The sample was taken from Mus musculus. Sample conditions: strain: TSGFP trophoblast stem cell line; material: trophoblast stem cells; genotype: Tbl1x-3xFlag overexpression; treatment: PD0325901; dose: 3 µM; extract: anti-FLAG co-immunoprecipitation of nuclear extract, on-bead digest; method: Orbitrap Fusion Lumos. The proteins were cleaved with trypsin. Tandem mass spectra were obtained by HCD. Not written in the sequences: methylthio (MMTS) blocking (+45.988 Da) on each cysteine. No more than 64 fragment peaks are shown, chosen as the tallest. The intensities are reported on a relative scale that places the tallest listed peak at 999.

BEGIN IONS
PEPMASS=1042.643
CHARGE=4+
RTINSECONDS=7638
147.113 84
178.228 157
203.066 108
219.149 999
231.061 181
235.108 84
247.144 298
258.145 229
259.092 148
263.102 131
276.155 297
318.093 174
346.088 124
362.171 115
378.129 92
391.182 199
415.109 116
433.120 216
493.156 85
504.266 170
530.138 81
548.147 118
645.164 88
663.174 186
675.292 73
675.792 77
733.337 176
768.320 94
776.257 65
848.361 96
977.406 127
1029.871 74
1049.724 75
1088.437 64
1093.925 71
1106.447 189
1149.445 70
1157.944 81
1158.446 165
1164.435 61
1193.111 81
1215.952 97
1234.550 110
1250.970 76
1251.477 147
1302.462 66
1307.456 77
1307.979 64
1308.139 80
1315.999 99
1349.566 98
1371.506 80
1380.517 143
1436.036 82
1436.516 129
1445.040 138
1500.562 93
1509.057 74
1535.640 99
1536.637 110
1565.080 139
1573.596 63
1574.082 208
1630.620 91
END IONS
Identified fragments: y1+ = 147.113; y2+ = 276.155; y3+ = 391.182; y4+ = 504.266; y6+ = 733.337; y7+ = 848.361; y8+ = 977.406; y9+ = 1106.447; y10+ = 1234.550; y11+ = 1349.566; y11++ = 675.292; y13+ = 1535.640; y13++ = 768.320; y19++ = 1157.944; y21++ = 1250.970; y25++ = 1509.057; y26++ = 1573.596; b2+ = 247.144; b3+ = 362.171; y2-H2O+ = 258.145; y9-H2O+ = 1088.437; y23-NH3++ = 1371.506; y24-NH3++ = 1436.036; y26-NH3++ = 1565.080; a2+ = 219.149; int DS = 203.066; int DD = 231.061; int FD-CO = 235.108; int EE = 259.092; int FD = 263.102; int DDS = 318.093; int DDD = 346.088; int FDD = 378.129; int DDDS = 433.120; int FDDD = 493.156; y11++ isotope = 675.792; y19++ isotope = 1158.446; y21++ isotope = 1251.477; y13+ isotope = 1536.637
Rank 1: VFDDDSDDIEEEEEADEKECEDADDKEEDNDIDEK [0.99]
Modified residues: only the fixed ones
Formula: C164H243N39O84S2
Theoretical neutral mass: 4166.5383 Da
Matched intensity: 70%
Cleavages seen: 17 of 34
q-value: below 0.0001
Organism: Mus musculus
Order taken from the database: V1-F2, D4-I9, A15-D16, E17-D22, A23-D24, N30-D31